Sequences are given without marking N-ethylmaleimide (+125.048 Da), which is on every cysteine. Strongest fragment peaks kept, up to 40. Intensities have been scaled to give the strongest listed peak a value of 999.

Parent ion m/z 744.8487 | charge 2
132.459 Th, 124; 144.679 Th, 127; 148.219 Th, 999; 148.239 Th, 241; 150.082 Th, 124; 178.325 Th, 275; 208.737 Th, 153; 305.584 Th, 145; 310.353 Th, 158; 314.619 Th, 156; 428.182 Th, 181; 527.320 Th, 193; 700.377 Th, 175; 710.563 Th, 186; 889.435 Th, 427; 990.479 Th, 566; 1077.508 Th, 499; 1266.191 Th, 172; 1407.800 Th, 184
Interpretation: AGGPESTGSGVEIDGR
Assignment confidence: possible, 60%
Labelled peaks: y9 889.435; y10 990.479; y11 1077.508

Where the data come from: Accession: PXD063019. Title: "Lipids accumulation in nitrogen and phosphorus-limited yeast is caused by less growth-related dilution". Organisms in this study: Yarrowia lipolytica and Rhodotorula toruloides. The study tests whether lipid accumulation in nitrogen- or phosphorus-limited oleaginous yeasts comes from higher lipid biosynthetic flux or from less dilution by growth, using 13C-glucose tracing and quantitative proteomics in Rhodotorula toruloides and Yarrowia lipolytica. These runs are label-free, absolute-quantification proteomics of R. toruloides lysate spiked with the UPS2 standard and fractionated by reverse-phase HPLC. Recorded for this sample: strain: IFO0880; material: cells; method: label-free data-dependent acquisition, Orbitrap Fusion Lumos. Protease: trypsin. Fragmentation technique: HCD.